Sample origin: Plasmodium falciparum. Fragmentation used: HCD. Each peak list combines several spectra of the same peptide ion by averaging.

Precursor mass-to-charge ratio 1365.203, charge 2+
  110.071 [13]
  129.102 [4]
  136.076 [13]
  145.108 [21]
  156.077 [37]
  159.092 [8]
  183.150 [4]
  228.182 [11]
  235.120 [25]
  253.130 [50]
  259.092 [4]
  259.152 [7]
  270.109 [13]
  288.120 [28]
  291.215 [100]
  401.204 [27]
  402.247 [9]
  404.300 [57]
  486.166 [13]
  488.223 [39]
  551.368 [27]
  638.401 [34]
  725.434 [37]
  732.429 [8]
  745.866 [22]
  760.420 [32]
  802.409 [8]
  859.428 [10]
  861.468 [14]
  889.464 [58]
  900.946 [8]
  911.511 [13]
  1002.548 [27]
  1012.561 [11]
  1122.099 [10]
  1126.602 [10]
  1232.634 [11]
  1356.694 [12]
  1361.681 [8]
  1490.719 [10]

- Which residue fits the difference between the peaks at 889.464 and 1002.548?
  The spacing comes out at 113.084. That corresponds to leucine or isoleucine (L/I), residue mass 113.084.

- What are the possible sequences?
  (+144.10)-NNDK(+144.10)EITEEELNTWSSFLK(+144.10)
Conf.: high

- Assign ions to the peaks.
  [(145.108, "whole tag"), (159.092, "W immonium"), (259.092, "int EE"), (259.152, "b(1)"), (291.215, "y(1)"), (402.247, "int K(+144.10)E"), (404.300, "y(2)"), (488.223, "b(3)"), (551.368, "y(3)"), (638.401, "y(4)"), (725.434, "y(5)"), (732.429, "a(4)"), (745.866, "b(10)++"), (760.420, "b(4)"), (802.409, "b(11)++"), (859.428, "b(12)++"), (861.468, "a(5)"), (889.464, "b(5)"), (900.946, "b(13)-H2O++"), (911.511, "y(6)"), (1002.548, "b(6)"), (1012.561, "y(7)"), (1126.602, "y(8)"), (1232.634, "b(8)"), (1356.694, "prec-NH3++"), (1361.681, "b(9)"), (1490.719, "b(10)")]

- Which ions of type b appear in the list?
  b1, b3, b4, b5, b6, b8, b9, b10, b11 and b12.